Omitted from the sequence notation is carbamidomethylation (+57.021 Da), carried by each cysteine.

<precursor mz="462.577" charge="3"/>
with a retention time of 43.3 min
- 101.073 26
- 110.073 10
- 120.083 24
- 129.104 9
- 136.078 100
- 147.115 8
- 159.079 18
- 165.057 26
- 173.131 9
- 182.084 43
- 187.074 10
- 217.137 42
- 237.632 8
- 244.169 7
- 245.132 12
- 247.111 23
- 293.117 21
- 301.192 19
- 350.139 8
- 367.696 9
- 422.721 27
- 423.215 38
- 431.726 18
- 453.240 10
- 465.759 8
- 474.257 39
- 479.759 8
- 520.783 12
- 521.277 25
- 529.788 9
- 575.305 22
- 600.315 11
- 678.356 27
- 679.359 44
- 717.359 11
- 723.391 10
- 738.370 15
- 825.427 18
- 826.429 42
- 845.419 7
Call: QAFHLHQLTQY (tentative)
Precursor neutral mass: 1384.709 Da
Fragment annotation: 136.078: imm(Y) | 182.084: y1 | 423.215: b7-NH3++ | 422.721: b7-H2O++ | 101.073: a1 | 120.083: imm(F) | 293.117: y2-NH3 | 431.726: b7++ | 717.359: b6-NH3 | 110.073: imm(H) | 529.788: b9-H2O++ | 367.696: b6++ | 845.419: b7-NH3

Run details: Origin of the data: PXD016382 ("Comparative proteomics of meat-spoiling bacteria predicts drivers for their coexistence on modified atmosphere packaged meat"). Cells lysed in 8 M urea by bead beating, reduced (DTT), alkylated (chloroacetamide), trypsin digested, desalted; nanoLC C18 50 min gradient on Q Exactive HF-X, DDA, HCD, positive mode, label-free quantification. Experimental condition: material: bacterial cells; medium: meat simulation medium; time: exponential growth phase. Proteins were cut into peptides with trypsin. Precursors were fragmented using HCD; instrument: Q Exactive HF-X.